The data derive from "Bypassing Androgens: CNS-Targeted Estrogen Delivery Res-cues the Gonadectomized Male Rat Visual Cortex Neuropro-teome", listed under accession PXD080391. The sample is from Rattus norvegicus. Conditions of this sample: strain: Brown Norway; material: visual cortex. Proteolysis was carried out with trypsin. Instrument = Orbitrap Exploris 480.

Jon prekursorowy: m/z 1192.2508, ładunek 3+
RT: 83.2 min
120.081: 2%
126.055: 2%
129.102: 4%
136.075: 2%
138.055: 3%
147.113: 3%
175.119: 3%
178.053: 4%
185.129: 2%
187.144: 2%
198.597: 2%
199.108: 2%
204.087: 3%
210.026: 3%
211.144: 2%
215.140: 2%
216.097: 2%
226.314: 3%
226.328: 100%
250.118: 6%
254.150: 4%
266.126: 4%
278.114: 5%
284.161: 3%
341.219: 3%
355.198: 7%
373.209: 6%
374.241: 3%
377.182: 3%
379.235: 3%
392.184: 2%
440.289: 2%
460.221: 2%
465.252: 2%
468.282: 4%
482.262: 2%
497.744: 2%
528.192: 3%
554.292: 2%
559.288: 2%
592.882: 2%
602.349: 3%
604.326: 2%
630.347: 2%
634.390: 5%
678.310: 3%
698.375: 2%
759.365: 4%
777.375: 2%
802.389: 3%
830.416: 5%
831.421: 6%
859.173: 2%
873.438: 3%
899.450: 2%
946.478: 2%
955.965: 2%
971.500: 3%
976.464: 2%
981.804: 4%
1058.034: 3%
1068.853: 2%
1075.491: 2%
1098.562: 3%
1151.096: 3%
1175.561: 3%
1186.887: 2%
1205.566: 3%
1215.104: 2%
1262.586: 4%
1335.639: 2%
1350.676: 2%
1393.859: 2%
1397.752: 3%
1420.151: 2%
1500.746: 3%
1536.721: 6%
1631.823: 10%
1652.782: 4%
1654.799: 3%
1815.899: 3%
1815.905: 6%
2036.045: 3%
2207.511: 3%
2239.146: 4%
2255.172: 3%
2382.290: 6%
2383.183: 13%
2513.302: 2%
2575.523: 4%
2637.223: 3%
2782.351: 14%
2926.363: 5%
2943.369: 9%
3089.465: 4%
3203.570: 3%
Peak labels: 120.081 = Imm-F, 129.102 = y1-H2O, 147.113 = y1, 254.150 = b3-H2O, 355.198 = b4-H2O, 373.209 = b4, 374.241 = y3, 468.282 = b5-H2O, 634.390 = y5, 1205.566 = b11, 1397.752 = y11, 1536.721 = y25-NH3(2+), 2255.172 = y18, 2782.351 = y23, 3089.465 = y25
Best match: ASLTLFC[Carbamidomethyl]PEEGDWKNSNLDRHNLQDFINIK
Posterior probability: 0.90
Modified residues: carbamidomethylation on C7
Chemical formula: C157H240N44O50S
Calculated monoisotopic mass: 3573.7311 Da
Precursor error: -0.1 ppm
Matched intensity: 16%
Bond coverage: 9 of 29
Neutral mass: 3573.731 Da
Order not fixed by the main ion series: A1-T4, F6-C7, P8-G11, W13-D19, R20-D25, F26-I27, N28-I29